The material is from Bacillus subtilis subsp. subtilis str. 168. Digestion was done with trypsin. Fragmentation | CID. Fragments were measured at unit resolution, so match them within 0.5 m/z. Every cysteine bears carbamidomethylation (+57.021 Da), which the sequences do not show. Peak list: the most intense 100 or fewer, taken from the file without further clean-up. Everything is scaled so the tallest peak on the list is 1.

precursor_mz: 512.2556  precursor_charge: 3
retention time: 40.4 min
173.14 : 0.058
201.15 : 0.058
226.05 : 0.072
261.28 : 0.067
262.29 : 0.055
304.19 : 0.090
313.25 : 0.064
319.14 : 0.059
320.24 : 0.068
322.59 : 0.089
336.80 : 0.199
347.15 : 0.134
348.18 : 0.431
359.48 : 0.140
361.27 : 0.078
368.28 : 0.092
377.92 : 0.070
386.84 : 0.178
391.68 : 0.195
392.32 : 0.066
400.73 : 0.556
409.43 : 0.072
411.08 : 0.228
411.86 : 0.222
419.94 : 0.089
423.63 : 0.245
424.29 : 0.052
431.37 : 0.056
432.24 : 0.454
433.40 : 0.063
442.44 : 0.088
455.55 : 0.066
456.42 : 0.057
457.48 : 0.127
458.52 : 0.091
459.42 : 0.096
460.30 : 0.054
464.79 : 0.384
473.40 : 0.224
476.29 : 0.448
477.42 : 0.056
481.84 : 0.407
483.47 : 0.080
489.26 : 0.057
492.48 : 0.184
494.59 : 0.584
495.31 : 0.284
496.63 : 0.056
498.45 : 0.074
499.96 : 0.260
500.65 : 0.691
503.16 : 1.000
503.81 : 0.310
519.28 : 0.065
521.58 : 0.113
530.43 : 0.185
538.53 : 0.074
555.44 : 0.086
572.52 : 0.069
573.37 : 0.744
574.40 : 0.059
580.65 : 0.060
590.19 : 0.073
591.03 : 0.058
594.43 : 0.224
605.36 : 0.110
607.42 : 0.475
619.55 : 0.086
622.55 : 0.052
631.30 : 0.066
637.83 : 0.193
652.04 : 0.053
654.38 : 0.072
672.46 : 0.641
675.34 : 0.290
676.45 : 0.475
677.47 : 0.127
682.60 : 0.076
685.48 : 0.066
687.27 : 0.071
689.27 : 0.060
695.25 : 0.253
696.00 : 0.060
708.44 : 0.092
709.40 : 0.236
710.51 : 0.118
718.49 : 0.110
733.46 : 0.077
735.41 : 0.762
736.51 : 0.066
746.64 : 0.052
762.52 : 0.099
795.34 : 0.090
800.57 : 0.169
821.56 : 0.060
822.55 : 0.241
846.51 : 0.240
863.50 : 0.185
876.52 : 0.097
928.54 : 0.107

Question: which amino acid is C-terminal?
It is lysine (K).

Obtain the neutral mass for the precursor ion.
A neutral mass of 1533.745 Da follows from (m/z − 1.00728) × 3.

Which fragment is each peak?
| m/z | ion |
|---|---|
| 261.28 | y2+ |
| 348.18 | y3+ |
| 476.29 | y4+ |
| 607.42 | y5+ |
| 304.19 | y5++ |
| 735.41 | y6+ |
| 368.28 | y6++ |
| 863.50 | y7+ |
| 432.24 | y7++ |
| 481.84 | y8++ |
| 538.53 | y9++ |
| 573.37 | b5+ |
| 672.46 | b6+ |
| 336.80 | b6++ |
| 800.57 | b7+ |
| 400.73 | b7++ |
| 928.54 | b8+ |
| 464.79 | b8++ |
| 530.43 | b9++ |
| 594.43 | b10++ |
| 654.38 | b6-H2O+ |
| 477.42 | y4+ iso1 |
| 574.40 | b5+ iso1 |
| 736.51 | y6+ iso1 |

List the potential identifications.
DKESIVQQMQSNK
P(correct): 99%

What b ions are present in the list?
b5, b6, b7, b8, b9 and b10.